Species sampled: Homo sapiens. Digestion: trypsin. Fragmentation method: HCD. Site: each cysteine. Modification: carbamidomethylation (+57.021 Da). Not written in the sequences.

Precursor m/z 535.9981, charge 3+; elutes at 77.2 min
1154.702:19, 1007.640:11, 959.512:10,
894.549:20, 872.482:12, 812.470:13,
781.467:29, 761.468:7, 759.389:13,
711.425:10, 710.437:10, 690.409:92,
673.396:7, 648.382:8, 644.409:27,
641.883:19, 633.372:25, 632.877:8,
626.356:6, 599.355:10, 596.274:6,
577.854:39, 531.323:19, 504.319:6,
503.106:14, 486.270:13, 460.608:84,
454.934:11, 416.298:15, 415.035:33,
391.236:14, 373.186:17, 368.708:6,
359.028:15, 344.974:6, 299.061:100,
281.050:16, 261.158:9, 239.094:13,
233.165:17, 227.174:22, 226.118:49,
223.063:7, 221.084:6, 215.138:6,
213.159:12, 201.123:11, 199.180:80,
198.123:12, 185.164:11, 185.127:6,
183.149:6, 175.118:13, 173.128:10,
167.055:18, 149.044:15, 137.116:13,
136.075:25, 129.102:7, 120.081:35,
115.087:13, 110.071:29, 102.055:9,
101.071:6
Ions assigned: 175.118 [y_1 +R], 416.298 [y_3 +KI], 531.323 [y_4 +D], 644.409 [y_5 +L], 781.467 [y_6 +H], 391.236 [y_6^2], 894.549 [y_7 +L], 1007.640 [y_8 +L], 504.319 [y_8^2], 1154.702 [y_9 +F], 577.854 [y_9^2], 641.883 [y_10^2 +Q], 690.409 [y_11^2 +P], 460.608 [y_11^3], 227.174 [b_2 +LL], 599.355 [b_5 +PQF], 632.877 [y_10-H2O^2], 633.372 [y_10-NH3^2], 199.180 [a_2], 198.123 [PQ-CO internal], 226.118 [PQ internal], 233.165 [FL-CO internal], 261.158 [FL internal], 373.186 [PQF internal], 486.270 [LPQF internal], 101.071 [immonium Q], 110.071 [immonium H], 120.081 [immonium F]
Proposed peptide: LLPQFLLHLDKIR 0.99
Calculated monoisotopic mass: 1604.9766 Da
Protein: Carnosine N-methyltransferase (CARNMT1, Q8N4J0)
Location: 101-113
Taxon: Homo sapiens
Neutral mass: 1604.972 Da
Residues the ladder does not order: K11-I12